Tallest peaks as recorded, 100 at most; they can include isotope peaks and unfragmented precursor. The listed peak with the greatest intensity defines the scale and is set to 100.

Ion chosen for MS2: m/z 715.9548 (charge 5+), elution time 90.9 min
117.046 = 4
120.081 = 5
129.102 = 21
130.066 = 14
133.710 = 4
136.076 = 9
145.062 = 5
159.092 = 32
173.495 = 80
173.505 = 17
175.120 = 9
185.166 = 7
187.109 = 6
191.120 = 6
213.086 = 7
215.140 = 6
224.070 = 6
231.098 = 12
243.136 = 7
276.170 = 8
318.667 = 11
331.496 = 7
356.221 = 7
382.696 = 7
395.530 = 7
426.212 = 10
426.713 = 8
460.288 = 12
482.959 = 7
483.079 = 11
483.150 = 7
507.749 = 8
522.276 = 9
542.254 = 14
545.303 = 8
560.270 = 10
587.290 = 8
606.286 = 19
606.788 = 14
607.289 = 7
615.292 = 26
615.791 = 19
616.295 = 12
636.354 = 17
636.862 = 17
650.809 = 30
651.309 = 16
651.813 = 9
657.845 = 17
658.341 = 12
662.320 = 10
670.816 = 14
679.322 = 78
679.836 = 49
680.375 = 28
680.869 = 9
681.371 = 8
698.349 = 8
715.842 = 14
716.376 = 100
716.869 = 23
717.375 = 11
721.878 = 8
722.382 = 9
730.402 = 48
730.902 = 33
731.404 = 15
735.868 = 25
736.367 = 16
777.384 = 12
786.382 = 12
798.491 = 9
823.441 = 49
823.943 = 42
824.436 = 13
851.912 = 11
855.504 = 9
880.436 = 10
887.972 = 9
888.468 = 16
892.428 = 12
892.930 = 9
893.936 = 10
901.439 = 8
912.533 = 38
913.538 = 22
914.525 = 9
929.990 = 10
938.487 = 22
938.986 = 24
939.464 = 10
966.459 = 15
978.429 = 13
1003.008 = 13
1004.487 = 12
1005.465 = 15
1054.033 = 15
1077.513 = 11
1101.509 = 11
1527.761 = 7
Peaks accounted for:
  120.081 b_2-17^2+
  136.076 Y immonium
  145.062 int(SG)
  159.092 W immonium
  175.120 y_1
  213.086 int(TE-18)
  215.140 int(IT)
  231.098 int(TE)
  276.170 y_2
  318.667 b_5^2+
  382.696 b_6^2+
  426.212 b_7^2+
  426.713 b_7^2+ 13C
  460.288 y_4
  507.749 b_8^2+
  522.276 b_4
  542.254 b_9-18^2+
  606.286 b_10-18^2+
  606.788 b_10-18^2+ 13C
  607.289 b_10-18^2+ 13C2
  615.292 b_10^2+
  615.791 b_10^2+ 13C
  616.295 b_10^2+ 13C2
  636.354 y_13^2+
  650.809 b_11^2+
  651.309 b_11^2+ 13C
  651.813 b_11^2+ 13C2
  670.816 b_12-17^2+
  679.322 b_12^2+
  721.878 y_15-17^2+
  722.382 y_15-17^2+ 13C
  730.402 y_15^2+
  730.902 y_15^2+ 13C
  731.404 y_15^2+ 13C2
  735.868 b_13^2+
  736.367 b_13^2+ 13C
  777.384 b_14-18^2+
  786.382 b_14^2+
  798.491 y_7
  823.441 y_16^2+
  823.943 y_16^2+ 13C
  855.504 y_8
  887.972 y_17^2+
  888.468 y_17^2+ 13C
  892.428 b_16-18^2+
  892.930 b_16-18^2+ 13C
  901.439 b_16^2+
  912.533 y_9
  913.538 y_9 13C
  929.990 y_18-17^2+
  938.487 y_18^2+
  938.986 y_18^2+ 13C
  1003.008 y_19^2+
  1101.509 b_9
  1527.761 y_29^2+
Matches:
- RVEHNQSYSQAGITETEWTSGSSKGGPLQALTR | 99%
Mass error: -0.7 ppm
Share of listed intensity explained: 57%
Backbone bonds with an ion: 22 of 32

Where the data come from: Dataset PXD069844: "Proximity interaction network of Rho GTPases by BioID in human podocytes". Derived from Homo sapiens. Sample details: material: immortalized podocytes, streptavidin pulldown; treatment: BioID bait Cdc42; genotype: wild type. Digest: trypsin. MS used: Orbitrap Fusion.